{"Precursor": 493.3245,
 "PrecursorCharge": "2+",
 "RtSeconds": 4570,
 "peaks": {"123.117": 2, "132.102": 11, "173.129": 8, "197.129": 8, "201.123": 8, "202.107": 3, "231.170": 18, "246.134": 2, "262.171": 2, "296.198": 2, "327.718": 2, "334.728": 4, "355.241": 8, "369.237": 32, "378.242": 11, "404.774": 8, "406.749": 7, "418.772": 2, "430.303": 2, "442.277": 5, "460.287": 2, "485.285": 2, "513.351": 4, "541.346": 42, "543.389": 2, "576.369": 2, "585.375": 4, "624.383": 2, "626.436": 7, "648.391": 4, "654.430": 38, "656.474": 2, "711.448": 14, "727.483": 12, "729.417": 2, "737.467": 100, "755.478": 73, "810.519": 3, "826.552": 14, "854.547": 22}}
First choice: RVVSVLTVL
Probability correct: 99%
Modifications: none | Calculated mass: 984.6332 Da | Precursor mass error: +1.3 ppm | Cleavages seen: 5 of 8 | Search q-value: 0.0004
Explained peaks:
132.102	y(1)
231.170	y(2)
442.277	b(4)
541.346	b(5)
654.430	b(6)
327.718	b(6)++
755.478	b(7)
378.242	b(7)++
854.547	b(8)
262.171	b(5)-H2O++
737.467	b(7)-H2O
369.237	b(7)-H2O++
418.772	b(8)-H2O++
513.351	a(5)
626.436	a(6)
727.483	a(7)
826.552	a(8)
173.129	int(TV-CO)
201.123	int(TV)

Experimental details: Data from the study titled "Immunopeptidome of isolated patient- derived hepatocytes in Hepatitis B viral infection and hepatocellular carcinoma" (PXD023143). The sample is from Homo sapiens. Conditions of this sample: extract: HLA-I bound peptides (immunoprecipitation). No protease step here; the peptides were measured undigested. Data were collected with HCD fragmentation on Orbitrap Fusion Lumos.